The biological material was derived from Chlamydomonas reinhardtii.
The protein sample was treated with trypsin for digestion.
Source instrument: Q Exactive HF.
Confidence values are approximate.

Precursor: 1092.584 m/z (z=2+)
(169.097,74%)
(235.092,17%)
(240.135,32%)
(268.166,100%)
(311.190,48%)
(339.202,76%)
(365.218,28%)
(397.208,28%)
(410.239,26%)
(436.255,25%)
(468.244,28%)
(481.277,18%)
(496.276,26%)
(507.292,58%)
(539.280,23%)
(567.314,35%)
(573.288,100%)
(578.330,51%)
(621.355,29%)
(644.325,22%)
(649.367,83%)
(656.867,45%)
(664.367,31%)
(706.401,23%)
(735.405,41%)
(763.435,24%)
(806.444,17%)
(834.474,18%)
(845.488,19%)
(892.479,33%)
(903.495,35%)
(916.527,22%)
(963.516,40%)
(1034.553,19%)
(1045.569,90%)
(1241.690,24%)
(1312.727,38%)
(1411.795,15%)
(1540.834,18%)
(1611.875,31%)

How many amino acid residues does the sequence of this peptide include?
24 residues in total.

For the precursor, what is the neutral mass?
2183.153 Da, from (m/z − 1.00728) × 2.

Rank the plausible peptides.
* AAPAPVAAPVAEPVAVEAPAVASE	99%

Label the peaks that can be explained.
{"169.097": "internal AP", "235.092": "y2", "240.135": "b3", "268.166": "internal APV", "339.202": "internal APVA", "365.218": "internal PAPV", "397.208": "internal PVAE", "436.255": "internal PAPVA", "496.276": "internal PVAVE", "507.292": "b6", "567.314": "internal PVAVEA", "573.288": "y6", "578.330": "b7", "644.325": "y7", "649.367": "b8", "845.488": "b10", "916.527": "b11", "1045.569": "b12", "1241.690": "b14", "1312.727": "b15", "1411.795": "b16", "1540.834": "b17", "1611.875": "b18"}

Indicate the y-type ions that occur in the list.
y2, y6 and y7.